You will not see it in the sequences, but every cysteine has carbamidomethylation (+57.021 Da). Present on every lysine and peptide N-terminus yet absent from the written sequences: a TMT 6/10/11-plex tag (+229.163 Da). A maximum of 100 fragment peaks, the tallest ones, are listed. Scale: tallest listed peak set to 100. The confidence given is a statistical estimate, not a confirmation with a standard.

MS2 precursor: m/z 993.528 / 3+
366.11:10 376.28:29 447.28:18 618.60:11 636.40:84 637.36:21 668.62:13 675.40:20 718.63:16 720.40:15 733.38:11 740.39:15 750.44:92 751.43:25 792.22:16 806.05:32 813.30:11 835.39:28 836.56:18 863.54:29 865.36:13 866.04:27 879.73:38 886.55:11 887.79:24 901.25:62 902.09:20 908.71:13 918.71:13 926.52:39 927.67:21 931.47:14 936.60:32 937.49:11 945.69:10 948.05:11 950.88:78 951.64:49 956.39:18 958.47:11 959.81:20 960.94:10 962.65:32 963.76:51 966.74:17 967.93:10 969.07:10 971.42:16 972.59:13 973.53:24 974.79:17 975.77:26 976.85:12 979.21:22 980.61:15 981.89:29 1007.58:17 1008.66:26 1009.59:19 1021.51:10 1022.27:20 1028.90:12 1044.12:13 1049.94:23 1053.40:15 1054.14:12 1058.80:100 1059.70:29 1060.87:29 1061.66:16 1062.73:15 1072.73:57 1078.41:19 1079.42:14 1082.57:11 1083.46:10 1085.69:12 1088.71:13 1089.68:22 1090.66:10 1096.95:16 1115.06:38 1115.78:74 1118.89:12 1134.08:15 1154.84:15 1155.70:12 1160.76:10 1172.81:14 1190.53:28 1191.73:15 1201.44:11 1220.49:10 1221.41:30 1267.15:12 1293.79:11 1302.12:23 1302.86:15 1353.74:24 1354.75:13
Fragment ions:
376.28,y1 +K
636.40,y3 +PY
750.44,y4 +N
863.54,y5 +I
962.65,y6 +V
1061.66,y7 +V
945.69,y14^2
1293.79,y20^2
926.52,b6
1089.68,b7 +Y
1353.74,b9 +TY
806.05,b12^2 +SGL
879.73,b13^2 +F
1058.80,b16^2 +CVV
1115.06,b17^2 +I
1302.12,b20^2 +NPY
637.36,y3 isotope
751.43,y4 isotope
927.67,b6 isotope
1090.66,b7 isotope
1354.75,b9 isotope
ID: YYSGLIYTYSGLFCVVINPYK
Probability: 99%
Chemical formula: C138[13C]8H214N26[15N]2O36S
Share of listed intensity explained: 31%
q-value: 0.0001

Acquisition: Material from Rattus norvegicus was analysed. Sample details: strain: Han Wistar (RjHan:WI); time: 12 weeks on diet; diet: CDAA and CSAA animals mixed in one TMT plex. The peptides result from digestion with trypsin. Fragmentation: CID; instrument: Orbitrap Fusion Lumos. Fragment tolerance: 0.5 m/z.